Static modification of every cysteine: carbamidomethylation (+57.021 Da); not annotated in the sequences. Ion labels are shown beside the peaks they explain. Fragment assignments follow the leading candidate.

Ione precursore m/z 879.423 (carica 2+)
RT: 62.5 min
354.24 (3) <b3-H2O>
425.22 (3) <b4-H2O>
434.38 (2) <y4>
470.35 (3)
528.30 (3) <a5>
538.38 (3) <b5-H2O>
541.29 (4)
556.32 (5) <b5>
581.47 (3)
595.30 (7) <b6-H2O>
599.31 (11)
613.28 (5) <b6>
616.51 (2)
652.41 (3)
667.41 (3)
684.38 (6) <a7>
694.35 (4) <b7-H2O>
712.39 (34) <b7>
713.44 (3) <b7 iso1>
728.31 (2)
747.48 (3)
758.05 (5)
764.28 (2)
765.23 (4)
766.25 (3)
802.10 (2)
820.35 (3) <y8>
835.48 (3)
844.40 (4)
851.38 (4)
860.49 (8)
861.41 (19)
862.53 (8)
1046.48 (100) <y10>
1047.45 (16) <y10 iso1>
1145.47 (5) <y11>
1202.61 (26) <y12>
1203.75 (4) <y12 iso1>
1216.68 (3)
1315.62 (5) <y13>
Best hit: EIEAIGVPEDGDVESAK
Confidence: high
Other possibilities: none in contention
Modifications: none | Bonds covered: 6 of 16 | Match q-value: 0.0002 | Organism: Myxococcus xanthus | Precursor neutral mass: 1756.831 Da | Order taken from the database: E1-A4, P8-E9, D10-V13, E14-K17

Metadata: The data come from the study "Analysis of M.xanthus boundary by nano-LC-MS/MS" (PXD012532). Organism: Myxococcus xanthus DK 1622. Experimental condition: strain: DK1622; material: colony cells from interaction zone; medium: CTT agar (1.5%); pairing: wild type with wild type (non-boundary); genotype: wild type. The protease used was trypsin. The instrument in this experiment was LTQ Orbitrap Velos; ions were fragmented by CID. Low-resolution MS/MS; allow 0.5 m/z on fragment masses.